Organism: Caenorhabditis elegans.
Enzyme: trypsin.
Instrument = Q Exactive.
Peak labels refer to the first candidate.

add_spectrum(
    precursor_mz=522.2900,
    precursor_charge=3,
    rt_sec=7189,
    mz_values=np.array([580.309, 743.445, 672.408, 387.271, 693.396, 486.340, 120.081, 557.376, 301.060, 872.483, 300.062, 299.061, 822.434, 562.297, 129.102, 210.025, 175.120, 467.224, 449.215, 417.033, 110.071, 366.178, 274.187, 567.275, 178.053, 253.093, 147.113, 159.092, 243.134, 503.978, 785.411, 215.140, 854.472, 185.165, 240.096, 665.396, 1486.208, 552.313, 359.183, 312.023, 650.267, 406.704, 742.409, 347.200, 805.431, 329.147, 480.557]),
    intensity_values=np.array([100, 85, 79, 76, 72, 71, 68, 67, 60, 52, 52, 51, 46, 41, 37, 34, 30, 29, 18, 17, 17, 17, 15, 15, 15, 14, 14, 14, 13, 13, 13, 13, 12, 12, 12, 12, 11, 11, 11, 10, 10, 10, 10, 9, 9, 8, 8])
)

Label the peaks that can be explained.
y1 +R 175.120
y2 +V 274.187
y3 +L 387.271
y4 +V 486.340
y5 +A 557.376
y6 +D 672.408
y7 +A 743.445
y8 +E 872.483
b2 +HD 253.093
b3 +L 366.178
b4 +T 467.224
b5 +L 580.309
b6 +L 693.396
b6++ 347.200
b7 +E 822.434
y8-H2O 854.472
b4-H2O 449.215
b5-H2O 562.297
a5 552.313
a6 665.396
int. LT 215.140
int. LE 243.134
immonium H 110.071

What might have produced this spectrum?
HDLTLLEADAVLVR
Certainty: fairly confident, 90%
Alternatives: none in contention

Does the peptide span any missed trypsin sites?
No, none.